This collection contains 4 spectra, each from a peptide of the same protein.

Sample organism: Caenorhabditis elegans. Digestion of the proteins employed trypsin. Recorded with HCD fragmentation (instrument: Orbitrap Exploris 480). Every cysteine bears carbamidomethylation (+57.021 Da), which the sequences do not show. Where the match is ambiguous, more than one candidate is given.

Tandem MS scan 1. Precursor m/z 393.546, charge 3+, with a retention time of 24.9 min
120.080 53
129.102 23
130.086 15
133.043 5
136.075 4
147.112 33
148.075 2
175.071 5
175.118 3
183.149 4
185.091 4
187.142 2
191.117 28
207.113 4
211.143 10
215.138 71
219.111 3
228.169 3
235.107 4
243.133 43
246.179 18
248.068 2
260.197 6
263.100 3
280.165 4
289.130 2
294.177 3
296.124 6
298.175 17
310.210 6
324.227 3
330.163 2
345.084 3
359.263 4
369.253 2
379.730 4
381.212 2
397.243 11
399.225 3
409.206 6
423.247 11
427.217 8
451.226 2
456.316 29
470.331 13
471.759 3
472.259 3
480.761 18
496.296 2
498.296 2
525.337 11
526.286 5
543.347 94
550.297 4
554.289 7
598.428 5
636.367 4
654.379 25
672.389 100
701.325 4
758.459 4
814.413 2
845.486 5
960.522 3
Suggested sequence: AFDSCKPLLK
Confidence in the match: 99%
Competing matches: nothing close
Labelled peaks:
120.080: F immonium
147.112: y1
191.117: a2
129.102: y1-18
480.761: y8^2
130.086: y1-17
470.331: y4
423.247: y7^2
554.289: y9^2
260.197: y2
133.043: C(cam) immonium
598.428: y5
845.486: y7
379.730: y6^2
758.459: y6
960.522: y8
219.111: b2
472.259: y8-18^2 13C
324.227: internal PLL
471.759: y8-18^2
187.142: y3^2

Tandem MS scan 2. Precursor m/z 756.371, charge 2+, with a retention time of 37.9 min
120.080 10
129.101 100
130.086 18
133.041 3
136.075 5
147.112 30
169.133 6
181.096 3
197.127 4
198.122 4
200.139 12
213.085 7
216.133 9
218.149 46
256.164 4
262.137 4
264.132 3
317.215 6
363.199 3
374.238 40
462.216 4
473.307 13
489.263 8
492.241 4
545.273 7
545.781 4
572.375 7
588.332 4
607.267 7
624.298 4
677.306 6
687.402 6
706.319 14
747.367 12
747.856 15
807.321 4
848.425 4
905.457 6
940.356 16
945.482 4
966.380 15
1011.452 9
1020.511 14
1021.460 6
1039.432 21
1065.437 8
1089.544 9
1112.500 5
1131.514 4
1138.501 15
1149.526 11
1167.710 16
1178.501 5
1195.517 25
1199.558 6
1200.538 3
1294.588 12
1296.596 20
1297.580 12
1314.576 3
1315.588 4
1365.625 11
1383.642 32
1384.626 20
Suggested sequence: KSFEDW[+31.9898]DVVGVAK
Confidence in the match: 90%
Competing matches: nothing close
Labelled peaks:
129.101: y1-18
218.149: y2
374.238: y4
1383.642: y12
147.112: y1
1195.517: b10
1039.432: b8
1296.596: y11
130.086: y1-17
940.356: b7
1138.501: b9
747.856: p-17^2
1020.511: y9
473.307: y5
200.139: y2-18
747.367: p-18^2
1294.588: b11
1149.526: y10
1365.625: b12
120.080: F immonium
216.133: b2
572.375: y6
607.267: b5
687.402: y7
905.457: y8
317.215: y3
1178.501: b10-17
256.164: internal VVG
198.122: b2-18
1131.514: y10-18
492.241: b4
807.321: b6-18
363.199: b3

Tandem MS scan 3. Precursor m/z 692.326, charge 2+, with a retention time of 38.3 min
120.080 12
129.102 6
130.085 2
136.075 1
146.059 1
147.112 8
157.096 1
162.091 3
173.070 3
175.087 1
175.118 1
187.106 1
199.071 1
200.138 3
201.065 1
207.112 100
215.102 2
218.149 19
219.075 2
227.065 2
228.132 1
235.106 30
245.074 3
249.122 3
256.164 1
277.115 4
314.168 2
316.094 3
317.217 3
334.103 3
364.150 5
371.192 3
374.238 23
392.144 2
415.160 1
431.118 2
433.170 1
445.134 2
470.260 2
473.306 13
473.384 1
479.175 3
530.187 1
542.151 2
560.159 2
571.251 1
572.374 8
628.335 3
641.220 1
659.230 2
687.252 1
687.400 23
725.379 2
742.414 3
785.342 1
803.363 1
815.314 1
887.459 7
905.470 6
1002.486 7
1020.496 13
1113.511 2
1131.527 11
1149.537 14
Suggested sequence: SFEDW[+31.9898]DVVGVAK
Confidence in the match: 90%
Competing matches: nothing close
Labelled peaks:
207.112: a2
235.106: b2
687.400: y7
374.238: y4
218.149: y2
1149.537: y10
1020.496: y9
473.306: y5
120.080: F immonium
1131.527: y10-18
572.374: y6
147.112: y1
887.459: y8-18
1002.486: y9-18
129.102: y1-18
905.470: y8
364.150: b3
277.115: internal FE
371.192: internal DVVG
200.138: y2-18
479.175: b4
317.217: y3
245.074: internal ED
334.103: internal DW[+31.9898]
249.122: internal FE-28
392.144: internal FED
130.085: y1-17
227.065: internal ED-18
215.102: internal DV
314.168: internal DVV
157.096: internal VG
187.106: internal DV-28
256.164: internal VVG
228.132: internal GVA
433.170: internal W[+31.9898]DV

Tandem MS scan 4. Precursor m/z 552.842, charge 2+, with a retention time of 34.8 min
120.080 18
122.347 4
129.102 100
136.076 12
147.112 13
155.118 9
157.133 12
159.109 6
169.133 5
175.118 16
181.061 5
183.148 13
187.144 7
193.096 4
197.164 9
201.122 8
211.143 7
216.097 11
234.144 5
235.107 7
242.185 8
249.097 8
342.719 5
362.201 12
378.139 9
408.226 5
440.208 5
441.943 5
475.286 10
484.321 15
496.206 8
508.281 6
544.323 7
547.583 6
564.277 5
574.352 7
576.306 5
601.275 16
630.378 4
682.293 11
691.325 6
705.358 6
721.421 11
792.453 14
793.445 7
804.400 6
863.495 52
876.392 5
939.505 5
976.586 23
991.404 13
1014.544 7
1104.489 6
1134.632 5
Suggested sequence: KLAAFVLGASK
Confidence in the match: 99%
Competing matches: nothing close
Labelled peaks:
129.102: y1-18
863.495: y9
976.586: y10
120.080: F immonium
792.453: y8
147.112: y1
362.201: y4
721.421: y7
216.097: internal GAS
475.286: y5
242.185: b2
574.352: y6
544.323: p-17^2
234.144: y2

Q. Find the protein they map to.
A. Guanyl-specific ribonuclease pgl-1 (pgl-1, Q9TZQ3).

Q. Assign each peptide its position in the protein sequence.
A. KLAAFVLGASK (42-52), AFDSCKPLLK (196-205), KSFEDWDVVGVAK (324-336), SFEDWDVVGVAK (325-336).

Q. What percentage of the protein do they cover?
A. 34 of 730 residues (5%).